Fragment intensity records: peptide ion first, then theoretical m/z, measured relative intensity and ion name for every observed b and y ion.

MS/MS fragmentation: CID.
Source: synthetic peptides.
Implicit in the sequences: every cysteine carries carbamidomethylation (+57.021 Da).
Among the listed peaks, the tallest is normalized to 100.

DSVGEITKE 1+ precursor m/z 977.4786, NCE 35
302.135 2 b3
359.156 3 b4
377.203 19 y3
488.199 23 b5
490.287 18 y4
601.283 28 b6
619.330 6 y5
676.351 26 y6
702.330 36 b7
775.420 19 y7
830.425 13 b8
862.452 100 y8

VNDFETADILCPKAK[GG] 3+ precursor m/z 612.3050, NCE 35
214.119 7 b2
261.156 6 y1
279.174 5 y4^2
329.146 8 b3
332.193 6 y2
359.189 24 y5^2
415.731 7 y6^2
460.288 6 y3
472.273 5 y7^2
476.214 9 b4
529.787 11 y8^2
557.341 100 y4
565.305 13 y9^2
605.257 7 b5
615.829 1 y10^2
680.350 29 y11^2
706.304 4 b6
717.371 60 y5
752.361 2 b13^2
753.885 23 y12^2
777.341 5 b7
787.880 15 b14^2
811.398 56 y13^2
830.455 24 y6
868.420 40 y14^2
892.368 23 b8
943.539 2 y7
1005.452 28 b9
1058.566 1 y8
1118.536 8 b10
1278.567 2 b11

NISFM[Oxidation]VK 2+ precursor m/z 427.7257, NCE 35
228.134 49 b2
315.166 4 b3
370.704 5 y6^2
393.217 2 y3
540.285 12 y4
609.270 2 b5
627.317 100 y5

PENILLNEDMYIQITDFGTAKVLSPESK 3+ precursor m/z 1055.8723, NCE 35
341.146 8 b3
454.230 12 b4
460.240 7 y4
530.306 1 y10^2
547.272 9 y5
558.817 2 y11^2
567.314 8 b5
632.351 9 y12^2
660.356 7 y6
680.398 10 b6
689.864 2 y13^2
740.388 5 y14^2
759.425 5 y7
794.441 6 b7
796.930 4 y15^2
860.959 5 y16^2
887.520 7 y8
917.501 14 y17^2
923.483 7 b8
958.557 5 y9
999.033 16 y18^2
1038.510 19 b9
1059.604 1 y10
1064.553 5 y19^2
1116.626 12 y11
1122.067 29 y20^2
1169.551 2 b10
1186.588 29 y21^2
1243.610 91 y22^2
1253.630 3 b22^2
1263.694 13 y12
1300.152 100 y23^2
1310.172 6 b23^2
1332.614 6 b11
1353.688 2 b24^2
1356.694 68 y24^2
1378.721 3 y13
1402.215 3 b25^2
1413.236 17 y25^2
1445.698 6 b12
1466.736 4 b26^2
1470.257 27 y26^2
1479.769 8 y14
1510.252 4 b27^2
1534.778 2 y27^2
1573.757 2 b13
1592.853 2 y15
1686.841 2 b14
1720.912 3 y16

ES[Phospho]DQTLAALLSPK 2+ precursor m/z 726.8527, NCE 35
244.166 11 y2
297.048 1 b2
331.198 41 y3
406.766 4 y8^2
412.075 1 b3
444.282 10 y4
457.289 6 y9^2
521.319 2 y10^2
540.134 3 b4
557.366 36 y5
578.832 4 y11^2
628.403 36 y6
641.181 11 b5
662.331 5 y12^2
699.440 100 y7
754.266 2 b6
812.524 18 y8
825.303 1 b7
896.340 4 b8
913.572 15 y9
1041.630 3 y10
1122.508 3 b10
1209.540 7 b11